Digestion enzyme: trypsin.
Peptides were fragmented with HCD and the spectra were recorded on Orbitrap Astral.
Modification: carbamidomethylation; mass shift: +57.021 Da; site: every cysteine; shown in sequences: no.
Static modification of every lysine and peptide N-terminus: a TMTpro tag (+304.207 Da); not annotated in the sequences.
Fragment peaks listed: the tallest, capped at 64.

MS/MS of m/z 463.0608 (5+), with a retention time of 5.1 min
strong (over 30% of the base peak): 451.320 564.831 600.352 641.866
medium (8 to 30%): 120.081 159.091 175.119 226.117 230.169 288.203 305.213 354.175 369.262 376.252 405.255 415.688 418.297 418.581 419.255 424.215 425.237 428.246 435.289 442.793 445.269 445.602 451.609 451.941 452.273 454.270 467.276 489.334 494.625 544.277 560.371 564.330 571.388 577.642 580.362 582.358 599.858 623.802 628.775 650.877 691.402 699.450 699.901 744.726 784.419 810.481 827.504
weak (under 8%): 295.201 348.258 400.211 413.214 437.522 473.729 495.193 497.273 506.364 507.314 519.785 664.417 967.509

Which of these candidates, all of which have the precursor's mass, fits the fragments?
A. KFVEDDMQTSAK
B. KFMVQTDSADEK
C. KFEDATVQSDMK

Option C, KFEDATVQSDMK. Matched b and y ions by option: 3 for A, 4 for B and 9 for C.

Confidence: very strong, 99%
Identified fragments: 451.320 y1, 582.358 y2, 784.419 y4, 369.262 b1++, 442.793 b2++, 507.314 b3++, 564.831 b4++, 600.352 b5++, 650.877 b6++, 497.273 y6-H2O++, 641.866 b6-H2O++, 691.402 b7-H2O++, 120.081 Imm-F, 305.213 tag ion